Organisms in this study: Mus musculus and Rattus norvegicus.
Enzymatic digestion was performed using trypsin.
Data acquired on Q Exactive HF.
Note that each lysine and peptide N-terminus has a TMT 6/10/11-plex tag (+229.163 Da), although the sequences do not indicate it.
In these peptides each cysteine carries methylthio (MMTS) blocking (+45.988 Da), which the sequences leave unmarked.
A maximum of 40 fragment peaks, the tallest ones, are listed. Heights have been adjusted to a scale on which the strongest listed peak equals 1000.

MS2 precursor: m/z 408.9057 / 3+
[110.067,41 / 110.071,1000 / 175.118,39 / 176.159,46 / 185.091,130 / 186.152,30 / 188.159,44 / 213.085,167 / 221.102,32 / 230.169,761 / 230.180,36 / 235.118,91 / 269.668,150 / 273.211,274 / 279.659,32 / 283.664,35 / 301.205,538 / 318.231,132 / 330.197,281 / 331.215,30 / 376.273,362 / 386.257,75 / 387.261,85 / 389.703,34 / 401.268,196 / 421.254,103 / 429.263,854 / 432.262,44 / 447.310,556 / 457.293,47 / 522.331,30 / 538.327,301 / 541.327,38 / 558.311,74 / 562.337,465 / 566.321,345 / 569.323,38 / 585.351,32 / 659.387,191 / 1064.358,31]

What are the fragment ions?
imm. H at 110.071, b2 at 429.263, tag ion at 230.169, y2 at 447.310, b1 at 301.205, y3 at 562.337, y1 at 376.273, b3 at 566.321, a3 at 538.327, y4 2+ at 330.197, a1 at 273.211, a2 at 401.268, y4 at 659.387, int(PD) at 213.085, int(PD-CO) at 185.091, int(HP) at 235.118, b3 2+ at 283.664, b5 2+ at 389.703

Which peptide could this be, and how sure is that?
{"AQHPDAK": "secure, 99%"}

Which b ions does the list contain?
b1, b2, b3 and b5.

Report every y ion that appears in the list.
y1, y2, y3 and y4.